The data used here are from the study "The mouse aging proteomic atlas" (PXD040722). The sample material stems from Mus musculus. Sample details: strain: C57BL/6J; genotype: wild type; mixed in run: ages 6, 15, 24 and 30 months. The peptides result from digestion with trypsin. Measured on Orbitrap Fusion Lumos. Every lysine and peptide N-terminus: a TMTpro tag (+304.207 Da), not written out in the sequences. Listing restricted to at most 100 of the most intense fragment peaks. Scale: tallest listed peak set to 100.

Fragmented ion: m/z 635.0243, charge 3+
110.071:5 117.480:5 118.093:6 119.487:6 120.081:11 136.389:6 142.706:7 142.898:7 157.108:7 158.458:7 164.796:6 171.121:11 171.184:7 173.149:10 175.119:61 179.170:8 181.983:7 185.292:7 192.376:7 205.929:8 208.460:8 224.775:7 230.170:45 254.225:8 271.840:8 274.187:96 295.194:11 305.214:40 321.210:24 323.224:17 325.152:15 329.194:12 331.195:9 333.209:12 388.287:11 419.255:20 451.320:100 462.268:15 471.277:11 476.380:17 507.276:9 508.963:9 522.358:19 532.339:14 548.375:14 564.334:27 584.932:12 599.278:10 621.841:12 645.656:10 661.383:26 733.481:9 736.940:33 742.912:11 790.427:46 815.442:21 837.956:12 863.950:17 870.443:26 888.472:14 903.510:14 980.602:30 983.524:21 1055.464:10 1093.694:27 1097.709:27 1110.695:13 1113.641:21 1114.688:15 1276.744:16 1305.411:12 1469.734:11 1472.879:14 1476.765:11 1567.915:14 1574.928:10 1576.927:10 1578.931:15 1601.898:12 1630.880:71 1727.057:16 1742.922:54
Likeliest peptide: NIEEILAARGEEVR (99%)
Modified residues: only the fixed ones
Chemical formula: C75[13C]7H140N22[15N]2O27
Precursor error: +0.8 ppm
Protein match: DNL-type zinc finger protein (Dnlz, Q9D113)
Location: 128-141
Taxon: Mus musculus
Fragment ions:
y2: 274.187
y1: 175.119
b4: 790.427
cleaved tag: 305.214
y8-NH3: 870.443
b3: 661.383
y10: 1113.641
b12^2: 815.442
y9-NH3: 983.524
b1: 419.255
b2: 532.339
b5: 903.510
y11^2: 621.841
y13^2: 742.912
y1-H2O: 157.108